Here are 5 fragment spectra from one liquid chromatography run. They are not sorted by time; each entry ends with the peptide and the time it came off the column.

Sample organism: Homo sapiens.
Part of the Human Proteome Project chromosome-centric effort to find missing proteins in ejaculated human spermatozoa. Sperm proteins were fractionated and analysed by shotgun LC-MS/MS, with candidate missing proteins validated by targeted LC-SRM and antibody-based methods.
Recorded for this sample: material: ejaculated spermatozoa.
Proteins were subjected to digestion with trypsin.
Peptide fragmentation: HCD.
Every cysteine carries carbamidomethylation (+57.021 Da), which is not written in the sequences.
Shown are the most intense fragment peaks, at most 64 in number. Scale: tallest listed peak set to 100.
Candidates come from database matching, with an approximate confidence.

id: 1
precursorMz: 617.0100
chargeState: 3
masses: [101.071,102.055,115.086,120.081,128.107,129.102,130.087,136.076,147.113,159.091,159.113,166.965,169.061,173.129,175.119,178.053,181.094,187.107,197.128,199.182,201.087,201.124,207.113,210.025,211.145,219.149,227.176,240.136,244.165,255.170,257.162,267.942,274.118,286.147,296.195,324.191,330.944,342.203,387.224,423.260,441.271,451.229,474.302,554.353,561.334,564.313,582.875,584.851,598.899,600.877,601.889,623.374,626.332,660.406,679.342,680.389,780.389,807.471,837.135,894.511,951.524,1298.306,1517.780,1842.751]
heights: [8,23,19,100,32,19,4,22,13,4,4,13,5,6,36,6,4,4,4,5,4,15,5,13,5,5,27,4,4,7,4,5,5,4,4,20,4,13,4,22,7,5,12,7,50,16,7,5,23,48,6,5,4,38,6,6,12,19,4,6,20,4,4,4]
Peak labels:
* 102.055 = imm. E
* 120.081 = imm. F
* 128.107 = a1
* 159.113 = internal VS-CO
* 173.129 = internal LS-CO
* 175.119 = y1
* 187.107 = internal VS
* 201.087 = internal AE
* 201.124 = internal LS
* 227.176 = a2
* 255.170 = b2
* 257.162 = y2-NH3
* 324.191 = b3-H2O
* 342.203 = b3
* 387.224 = internal SVLS
* 423.260 = b4-H2O
* 441.271 = b4
* 474.302 = y4
* 554.353 = b5
* 561.334 = y5
* 623.374 = b6-H2O
* 660.406 = y6
* 680.389 = b7-H2O
* 807.471 = y7
* 894.511 = y8
* 951.524 = y9
Best match: [+42.0106]-LVSVLSGAEGSFVSSLVR (confident)
Eluted at 65.1 min

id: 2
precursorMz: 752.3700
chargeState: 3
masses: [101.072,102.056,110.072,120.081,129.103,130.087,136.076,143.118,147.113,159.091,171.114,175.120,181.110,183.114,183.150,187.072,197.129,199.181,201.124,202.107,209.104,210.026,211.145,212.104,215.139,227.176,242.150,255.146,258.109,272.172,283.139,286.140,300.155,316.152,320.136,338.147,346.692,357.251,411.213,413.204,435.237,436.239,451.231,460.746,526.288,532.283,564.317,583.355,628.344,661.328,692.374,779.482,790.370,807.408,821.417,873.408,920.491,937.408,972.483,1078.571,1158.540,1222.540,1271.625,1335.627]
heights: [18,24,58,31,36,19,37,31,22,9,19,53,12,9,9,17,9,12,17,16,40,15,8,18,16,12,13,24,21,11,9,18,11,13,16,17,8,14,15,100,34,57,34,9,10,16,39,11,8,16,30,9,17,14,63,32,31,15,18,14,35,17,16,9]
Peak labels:
* 101.072 = imm. Q
* 102.056 = imm. E
* 110.072 = imm. H
* 175.120 = y1
* 181.110 = a2
* 209.104 = b2
* 286.140 = internal GEV
* 300.155 = internal LGE
* 320.136 = b3-H2O
* 338.147 = b3
* 346.692 = b6++
* 411.213 = b7++
* 451.231 = b4
* 460.746 = b8++
* 532.283 = y4
* 564.317 = b5
* 661.328 = y5
* 692.374 = b6
* 790.370 = y6
* 821.417 = b7
* 873.408 = y7-CH4SO
* 920.491 = b8
* 937.408 = y7
* 972.483 = y8-CH4SO
* 1158.540 = y10-CH4SO
* 1222.540 = y10
* 1271.625 = y11-CH4SO
* 1335.627 = y11
Best match: HAEILQEVLGEVM[+15.9949]EENKDR (confident)
Eluted at 45.0 min

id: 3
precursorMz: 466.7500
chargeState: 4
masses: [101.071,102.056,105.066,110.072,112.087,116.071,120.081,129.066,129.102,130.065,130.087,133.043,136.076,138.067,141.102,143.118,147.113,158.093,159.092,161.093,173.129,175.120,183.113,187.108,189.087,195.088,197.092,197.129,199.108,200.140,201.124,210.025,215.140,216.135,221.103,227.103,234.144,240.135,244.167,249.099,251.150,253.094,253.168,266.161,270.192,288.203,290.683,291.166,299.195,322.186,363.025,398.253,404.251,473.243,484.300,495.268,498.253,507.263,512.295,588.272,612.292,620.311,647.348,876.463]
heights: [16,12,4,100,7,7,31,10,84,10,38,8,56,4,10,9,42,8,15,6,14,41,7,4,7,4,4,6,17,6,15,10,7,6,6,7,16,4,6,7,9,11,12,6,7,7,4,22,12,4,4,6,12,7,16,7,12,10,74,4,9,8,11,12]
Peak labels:
* 101.071 = imm. Q
* 102.056 = imm. E
* 110.072 = imm. H
* 112.087 = imm. R-NH3
* 129.102 = y1-H2O
* 130.087 = y1-NH3
* 147.113 = y1
* 159.092 = imm. W
* 199.108 = internal PE-CO
* 216.135 = y2-H2O
* 227.103 = internal PE
* 234.144 = y2
* 253.168 = b2-NH3
* 270.192 = b2
* 291.166 = y3
* 398.253 = b3
* 404.251 = y4
* 484.300 = a4
* 495.268 = b4-NH3
* 498.253 = y9-H2O++
* 507.263 = y9++
* 512.295 = b4
* 620.311 = y11++
* 647.348 = y6
* 876.463 = y8
Best match: IRQNLPEHTQGWLGSK (confident)
Eluted at 24.3 min

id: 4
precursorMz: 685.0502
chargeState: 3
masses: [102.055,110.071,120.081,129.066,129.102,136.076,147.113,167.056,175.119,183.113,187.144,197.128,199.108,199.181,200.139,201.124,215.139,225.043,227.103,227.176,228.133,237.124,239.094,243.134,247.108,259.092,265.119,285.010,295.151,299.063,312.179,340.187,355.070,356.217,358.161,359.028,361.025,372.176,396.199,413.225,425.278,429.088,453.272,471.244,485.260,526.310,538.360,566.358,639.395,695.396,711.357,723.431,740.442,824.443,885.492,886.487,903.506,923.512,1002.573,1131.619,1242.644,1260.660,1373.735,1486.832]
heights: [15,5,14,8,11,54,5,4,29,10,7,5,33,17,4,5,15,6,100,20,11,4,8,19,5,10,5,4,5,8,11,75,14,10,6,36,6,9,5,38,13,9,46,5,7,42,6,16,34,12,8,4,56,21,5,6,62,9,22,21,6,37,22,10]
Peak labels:
* 102.055 = imm. E
* 110.071 = imm. H
* 129.066 = b2
* 136.076 = imm. Y
* 175.119 = y1
* 187.144 = internal TL-CO
* 197.128 = internal VP
* 199.108 = internal PE-CO
* 199.181 = internal IL-CO
* 200.139 = a3
* 215.139 = internal TL
* 227.103 = internal PE
* 227.176 = internal IL
* 228.133 = b3
* 237.124 = internal YT-CO
* 243.134 = internal EI
* 247.108 = internal YT-H2O
* 259.092 = internal EE
* 265.119 = internal YT
* 295.151 = y2-NH3
* 312.179 = y2
* 340.187 = internal PEI
* 356.217 = internal EIL
* 358.161 = internal EEV
* 372.176 = internal IEE
* 396.199 = y3-NH3
* 413.225 = y3
* 453.272 = internal PEIL
* 471.244 = internal IEEV
* 485.260 = internal LIEE
* 526.310 = y4
* 566.358 = internal PEILI
* 639.395 = y5
* 695.396 = internal PEILIE
* 740.442 = y6
* 885.492 = y7-H2O
* 886.487 = y7-NH3
* 903.506 = y7
* 1002.573 = y8
* 1131.619 = y9
* 1242.644 = y10-H2O
* 1260.660 = y10
* 1373.735 = y11
* 1486.832 = y12
Best match: AGVPEILIEEVYTLLTHR (confident)
Eluted at 75.8 min

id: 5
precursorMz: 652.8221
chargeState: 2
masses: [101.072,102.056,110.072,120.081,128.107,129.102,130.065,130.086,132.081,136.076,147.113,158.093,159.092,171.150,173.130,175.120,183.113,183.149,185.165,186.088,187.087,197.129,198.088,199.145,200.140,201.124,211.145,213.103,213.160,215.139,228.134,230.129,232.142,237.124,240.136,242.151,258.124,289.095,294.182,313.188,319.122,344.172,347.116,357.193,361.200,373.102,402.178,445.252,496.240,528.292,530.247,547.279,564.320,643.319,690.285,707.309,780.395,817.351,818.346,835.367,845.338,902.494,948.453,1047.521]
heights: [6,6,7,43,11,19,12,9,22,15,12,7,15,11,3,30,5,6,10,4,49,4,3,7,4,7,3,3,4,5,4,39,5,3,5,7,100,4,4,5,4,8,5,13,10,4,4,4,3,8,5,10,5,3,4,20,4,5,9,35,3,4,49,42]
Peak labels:
* 101.072 = imm. Q
* 158.093 = y1-NH3
* 159.092 = imm. W
* 175.120 = y1
* 185.165 = internal VI-CO
* 213.160 = internal VI
* 230.129 = a2
* 242.151 = internal IQ
* 258.124 = b2
* 289.095 = internal QC
* 319.122 = internal CW-CO
* 344.172 = y2-NH3
* 347.116 = internal CW
* 357.193 = b3
* 361.200 = y2
* 402.178 = internal IQC
* 530.247 = y3-NH3
* 547.279 = y3
* 690.285 = y4-NH3
* 707.309 = y4
* 818.346 = y5-NH3
* 835.367 = y5
* 948.453 = y6
* 1047.521 = y7
Best match: AWVIQCWWR (confident)
Eluted at 53.7 min